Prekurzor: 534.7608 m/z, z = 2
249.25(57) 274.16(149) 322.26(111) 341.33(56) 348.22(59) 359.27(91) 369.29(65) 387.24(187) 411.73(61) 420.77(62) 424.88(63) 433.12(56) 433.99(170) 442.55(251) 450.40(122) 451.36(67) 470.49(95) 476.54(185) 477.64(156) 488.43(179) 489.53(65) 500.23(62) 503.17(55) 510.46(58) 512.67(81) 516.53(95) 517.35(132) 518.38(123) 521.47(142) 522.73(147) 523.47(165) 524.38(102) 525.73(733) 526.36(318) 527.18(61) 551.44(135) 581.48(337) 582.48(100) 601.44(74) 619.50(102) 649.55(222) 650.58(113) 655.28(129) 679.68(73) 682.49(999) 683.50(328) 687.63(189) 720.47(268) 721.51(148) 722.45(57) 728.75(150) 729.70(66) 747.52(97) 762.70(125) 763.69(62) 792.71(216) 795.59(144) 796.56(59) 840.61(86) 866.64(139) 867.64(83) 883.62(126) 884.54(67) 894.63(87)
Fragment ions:
| m/z | ion |
|---|---|
| 322.26 | y2+ +FR |
| 450.40 | y3+ +Q |
| 581.48 | y4+ +M |
| 682.49 | y5+ +T |
| 795.59 | y6+ +L |
| 866.64 | y7+ +A |
| 433.99 | y7++ |
| 274.16 | b3+ +SDA |
| 488.43 | b5+ +LT |
| 619.50 | b6+ +M |
| 747.52 | b7+ +Q |
| 894.63 | b8+ +F |
| 369.29 | b4-H2O+ |
| 601.44 | b6-H2O+ |
| 525.73 | precursor-H2O++ |
| 489.53 | b5+ 13C |
| 582.48 | y4+ 13C |
| 683.50 | y5+ 13C |
| 796.56 | y6+ 13C |
| 867.64 | y7+ 13C |
Leading candidate: SDALTMQFR
Confidence: very strong
Alternatives: none
Mods: none | Error: +0.1 ppm | Intensity explained: 44% | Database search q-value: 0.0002 | Measured neutral mass: 1067.507 Da | Order taken from the database: S1-D2

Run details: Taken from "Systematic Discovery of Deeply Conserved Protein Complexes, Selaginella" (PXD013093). The biological source of the sample is Selaginella moellendorffii. Sample conditions: run type: fraction series; material: green tissue; extract: native protein extract, size exclusion chromatography; fraction: SEC fraction 04. The proteins were cleaved with trypsin. Instrument used: Orbitrap Fusion Lumos. The fragment scans are low resolution (about ±0.5 m/z).